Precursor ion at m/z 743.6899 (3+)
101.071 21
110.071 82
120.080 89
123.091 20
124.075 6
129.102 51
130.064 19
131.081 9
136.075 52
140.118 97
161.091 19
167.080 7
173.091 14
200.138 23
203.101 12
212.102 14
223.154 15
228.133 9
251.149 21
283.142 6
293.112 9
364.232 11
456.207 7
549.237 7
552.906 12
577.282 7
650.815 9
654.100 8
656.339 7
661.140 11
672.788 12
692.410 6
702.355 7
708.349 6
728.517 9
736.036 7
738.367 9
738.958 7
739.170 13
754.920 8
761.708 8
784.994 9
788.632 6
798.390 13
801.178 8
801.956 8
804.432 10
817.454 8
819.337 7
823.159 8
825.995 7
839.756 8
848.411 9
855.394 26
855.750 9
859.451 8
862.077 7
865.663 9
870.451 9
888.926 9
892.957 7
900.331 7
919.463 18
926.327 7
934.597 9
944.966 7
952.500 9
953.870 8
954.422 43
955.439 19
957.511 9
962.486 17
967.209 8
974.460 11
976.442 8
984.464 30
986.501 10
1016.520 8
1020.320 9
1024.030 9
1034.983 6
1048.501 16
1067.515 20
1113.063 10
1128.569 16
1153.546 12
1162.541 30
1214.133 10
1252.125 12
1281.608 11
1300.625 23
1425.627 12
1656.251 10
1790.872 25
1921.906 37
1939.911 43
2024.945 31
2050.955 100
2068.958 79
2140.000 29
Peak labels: y(2) +AA 161.091 | y(7) 804.432 | y(8) +D 919.463 | y(9) +E 1048.501 | y(10) +N 1162.541 | b(8) 954.422 | b(9) +L 1067.515 | b(12) +NED 1425.627 | b(16)^2+ 984.464 | b(17) +T 2068.958 | b(17)^2+ 1034.983 | b(18) +A 2140.000 | b(17)-H2O 2050.955 | immonium Y 136.075
Sequence: YDGRDYIALNEDLRSWTAA (low); or YDGRDYLALNEDLRSWTAA (low)
Observed mass: 2228.048 Da

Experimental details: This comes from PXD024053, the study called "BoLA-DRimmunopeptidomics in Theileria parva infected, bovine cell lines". This one is from Bos taurus. Take into account that no protease digestion was applied to these peptides.